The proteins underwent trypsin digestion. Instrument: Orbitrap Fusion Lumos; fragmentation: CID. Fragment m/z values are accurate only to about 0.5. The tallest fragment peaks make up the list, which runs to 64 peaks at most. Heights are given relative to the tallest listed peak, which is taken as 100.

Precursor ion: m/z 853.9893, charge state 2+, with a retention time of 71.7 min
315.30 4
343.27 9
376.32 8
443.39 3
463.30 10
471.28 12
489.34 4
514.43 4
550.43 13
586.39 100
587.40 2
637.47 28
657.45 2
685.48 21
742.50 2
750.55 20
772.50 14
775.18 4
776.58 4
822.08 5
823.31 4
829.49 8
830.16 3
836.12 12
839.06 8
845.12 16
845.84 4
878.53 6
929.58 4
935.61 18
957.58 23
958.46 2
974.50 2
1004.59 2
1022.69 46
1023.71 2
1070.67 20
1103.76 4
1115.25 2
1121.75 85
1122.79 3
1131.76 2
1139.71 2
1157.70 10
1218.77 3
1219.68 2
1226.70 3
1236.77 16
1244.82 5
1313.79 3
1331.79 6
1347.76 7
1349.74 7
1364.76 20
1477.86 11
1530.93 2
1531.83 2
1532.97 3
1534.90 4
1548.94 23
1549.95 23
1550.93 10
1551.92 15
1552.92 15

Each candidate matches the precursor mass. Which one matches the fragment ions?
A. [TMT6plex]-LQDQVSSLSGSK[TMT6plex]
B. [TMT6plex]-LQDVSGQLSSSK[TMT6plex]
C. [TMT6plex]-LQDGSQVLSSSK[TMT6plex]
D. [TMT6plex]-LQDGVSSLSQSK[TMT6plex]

B fits best.

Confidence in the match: 0.99
Matched peaks: 376.32 y1; 463.30 y2; 550.43 y3; 637.47 y4; 750.55 y5; 878.53 y6; 935.61 y7; 1022.69 y8; 1121.75 y9; 1236.77 y10; 1364.76 y11; 343.27 b1; 471.28 b2; 586.39 b3; 685.48 b4; 772.50 b5; 829.49 b6; 957.58 b7; 1070.67 b8; 1157.70 b9; 1244.82 b10; 1331.79 b11; 1004.59 y8-H2O; 1103.76 y9-H2O; 1218.77 y10-H2O; 1347.76 y11-NH3; 1139.71 b9-H2O; 1226.70 b10-H2O; 1313.79 b11-H2O; 315.30 a1; 443.39 a2; 657.45 a4; 929.58 a7; 845.12 precursor-H2O++; 587.40 b3 iso1; 958.46 b7 iso1; 1023.71 y8 iso1; 1122.79 y9 iso1